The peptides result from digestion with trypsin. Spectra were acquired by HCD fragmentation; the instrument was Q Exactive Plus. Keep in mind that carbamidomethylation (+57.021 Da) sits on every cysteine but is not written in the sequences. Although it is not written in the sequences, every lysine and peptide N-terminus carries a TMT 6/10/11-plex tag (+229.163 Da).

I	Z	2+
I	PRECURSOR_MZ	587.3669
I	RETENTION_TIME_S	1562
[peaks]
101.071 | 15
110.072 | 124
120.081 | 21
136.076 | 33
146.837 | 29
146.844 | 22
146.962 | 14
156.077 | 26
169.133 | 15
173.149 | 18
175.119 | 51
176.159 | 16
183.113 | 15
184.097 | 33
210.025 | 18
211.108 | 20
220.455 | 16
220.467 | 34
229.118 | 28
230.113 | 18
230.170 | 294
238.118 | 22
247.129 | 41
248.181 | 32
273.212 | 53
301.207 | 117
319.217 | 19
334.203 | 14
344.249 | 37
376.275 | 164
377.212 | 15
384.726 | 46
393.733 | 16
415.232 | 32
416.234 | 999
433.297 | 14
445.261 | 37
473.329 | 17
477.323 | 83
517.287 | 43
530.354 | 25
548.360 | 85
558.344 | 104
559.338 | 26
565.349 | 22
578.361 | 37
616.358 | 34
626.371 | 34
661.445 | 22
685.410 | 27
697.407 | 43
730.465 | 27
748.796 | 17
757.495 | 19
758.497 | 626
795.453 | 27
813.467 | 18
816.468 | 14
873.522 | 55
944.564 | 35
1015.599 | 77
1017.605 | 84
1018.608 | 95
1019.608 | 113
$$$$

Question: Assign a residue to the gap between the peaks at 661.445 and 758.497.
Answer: The gap equals 97.052 and corresponds to proline (P), which has a residue mass of 97.053.

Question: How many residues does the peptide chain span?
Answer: It has 7 residues.

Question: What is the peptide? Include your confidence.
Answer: ADPLATK
Confidence: firm, 99%

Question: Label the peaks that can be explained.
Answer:
m/z 416.234: b2+
m/z 758.497: y5+
m/z 230.170: tag ion
m/z 376.275: y1+
m/z 301.207: b1+
m/z 548.360: y3+
m/z 477.323: y2+
m/z 873.522: y6+
m/z 273.212: a1+
m/z 697.407: b5+
m/z 578.361: p-H2O++
m/z 626.371: b4+
m/z 530.354: y3-H2O+
m/z 661.445: y4+